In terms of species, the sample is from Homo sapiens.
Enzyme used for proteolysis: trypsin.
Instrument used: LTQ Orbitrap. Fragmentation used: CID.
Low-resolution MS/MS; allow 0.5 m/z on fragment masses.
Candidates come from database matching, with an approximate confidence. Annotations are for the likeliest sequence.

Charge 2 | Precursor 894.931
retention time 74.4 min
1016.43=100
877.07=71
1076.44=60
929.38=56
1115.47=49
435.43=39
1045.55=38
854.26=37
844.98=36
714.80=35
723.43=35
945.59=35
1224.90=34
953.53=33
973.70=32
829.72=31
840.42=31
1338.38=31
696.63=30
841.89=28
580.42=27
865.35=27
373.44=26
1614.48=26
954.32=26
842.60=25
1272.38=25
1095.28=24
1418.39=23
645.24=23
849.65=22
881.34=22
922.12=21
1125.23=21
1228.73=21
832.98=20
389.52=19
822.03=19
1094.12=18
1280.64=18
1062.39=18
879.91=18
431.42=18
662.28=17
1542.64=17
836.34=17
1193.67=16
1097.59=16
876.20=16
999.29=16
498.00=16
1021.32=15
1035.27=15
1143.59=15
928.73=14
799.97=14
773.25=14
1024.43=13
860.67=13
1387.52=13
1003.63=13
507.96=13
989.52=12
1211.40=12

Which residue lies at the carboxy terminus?
Arginine, R.

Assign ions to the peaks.
y4 at 580.42, y7 at 929.38, y8 at 1016.43, y9 at 1115.47, y10 at 1228.73, y13 at 1542.64, b7 at 773.25, b12 at 1338.38, y8-NH3 at 999.29, b10-H2O at 1076.44

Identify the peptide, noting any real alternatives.
VFQGELVSSFDEEFR, probability 0.99

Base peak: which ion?
The peak at m/z 1016.43 belongs to y8, i.e. the last 8 residues (SSFDEEFR), charge 1+.

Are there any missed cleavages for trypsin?
None were missed.

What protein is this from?
Protein FAM83H (FAM83H, Q6ZRV2), residues 261 to 275.